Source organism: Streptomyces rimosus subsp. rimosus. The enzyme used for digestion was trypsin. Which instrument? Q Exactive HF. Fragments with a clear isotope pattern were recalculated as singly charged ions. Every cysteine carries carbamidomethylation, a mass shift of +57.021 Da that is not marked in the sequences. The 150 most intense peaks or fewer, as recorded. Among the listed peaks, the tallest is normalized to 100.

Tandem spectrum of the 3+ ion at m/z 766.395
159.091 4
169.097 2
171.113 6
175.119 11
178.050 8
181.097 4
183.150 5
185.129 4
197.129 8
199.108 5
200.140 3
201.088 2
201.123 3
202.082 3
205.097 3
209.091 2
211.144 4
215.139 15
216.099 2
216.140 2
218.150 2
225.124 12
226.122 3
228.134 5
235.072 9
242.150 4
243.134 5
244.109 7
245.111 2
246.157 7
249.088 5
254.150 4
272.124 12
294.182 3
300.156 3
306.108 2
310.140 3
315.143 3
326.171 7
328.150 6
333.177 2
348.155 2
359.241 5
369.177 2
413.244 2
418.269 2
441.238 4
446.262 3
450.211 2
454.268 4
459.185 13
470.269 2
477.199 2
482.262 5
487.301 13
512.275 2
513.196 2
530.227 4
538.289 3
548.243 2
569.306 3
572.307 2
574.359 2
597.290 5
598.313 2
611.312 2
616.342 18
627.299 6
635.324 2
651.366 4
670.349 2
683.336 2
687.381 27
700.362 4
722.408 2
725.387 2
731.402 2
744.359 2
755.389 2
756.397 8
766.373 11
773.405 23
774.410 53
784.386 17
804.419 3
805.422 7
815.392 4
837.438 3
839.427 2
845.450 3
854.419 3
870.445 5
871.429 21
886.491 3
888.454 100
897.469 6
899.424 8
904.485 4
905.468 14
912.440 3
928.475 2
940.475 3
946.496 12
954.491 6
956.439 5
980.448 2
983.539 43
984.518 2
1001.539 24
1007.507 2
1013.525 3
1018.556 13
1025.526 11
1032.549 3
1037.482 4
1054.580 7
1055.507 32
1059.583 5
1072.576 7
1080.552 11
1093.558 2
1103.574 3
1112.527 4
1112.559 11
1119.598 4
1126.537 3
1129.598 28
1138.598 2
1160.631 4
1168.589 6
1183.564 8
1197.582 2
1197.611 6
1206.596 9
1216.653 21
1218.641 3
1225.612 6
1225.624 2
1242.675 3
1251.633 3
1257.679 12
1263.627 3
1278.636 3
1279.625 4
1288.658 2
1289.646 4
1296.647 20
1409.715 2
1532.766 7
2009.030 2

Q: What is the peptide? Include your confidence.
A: VGDPLDKNTDIGAINSAEQLAR - confident

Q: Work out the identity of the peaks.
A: 175.12 (y_1), 246.16 (y_2), 359.24 (y_3), 487.30 (y_4), 616.34 (y_5), 687.38 (y_6), 774.41 (y_7), 888.45 (y_8), 1001.54 (y_9), 1072.58 (y_10), 1129.60 (y_11), 1242.68 (y_12), 1013.53 (y_19 2+), 272.12 (b_3), 369.18 (b_4), 482.26 (b_5), 597.29 (b_6), 725.39 (b_7), 839.43 (b_8), 940.48 (b_9), 1055.51 (b_10), 1168.59 (b_11), 1225.61 (b_12), 1296.65 (b_13), 470.27 (y_4-NH3), 670.35 (y_6-NH3), 756.40 (y_7-H2O), 870.45 (y_8-H2O), 871.43 (y_8-NH3), 984.52 (y_9-NH3), 2009.03 (y_19-NH3), 1278.64 (b_13-H2O), 1279.63 (b_13-NH3), 454.27 (a_5), 1197.61 (a_12), 171.11 (internal-IG), 183.15 (internal-PL-CO), 185.13 (internal-AI), 200.14 (internal-IN-CO), 201.09 (internal-AE), 202.08 (internal-NS), 211.14 (internal-PL), 216.10 (internal-NT), 228.13 (internal-IN), 242.15 (internal-QL), 326.17 (internal-DPL)

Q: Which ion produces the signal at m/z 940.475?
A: m/z 940.475 is b_9: the first 9 residues (VGDPLDKNT), charge 1+.

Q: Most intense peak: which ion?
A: m/z: 888.454 | Ion: y_8 | Description: the last 8 residues (NSAEQLAR), charge 1+

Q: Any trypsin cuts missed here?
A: 1; cleavage was missed after K7.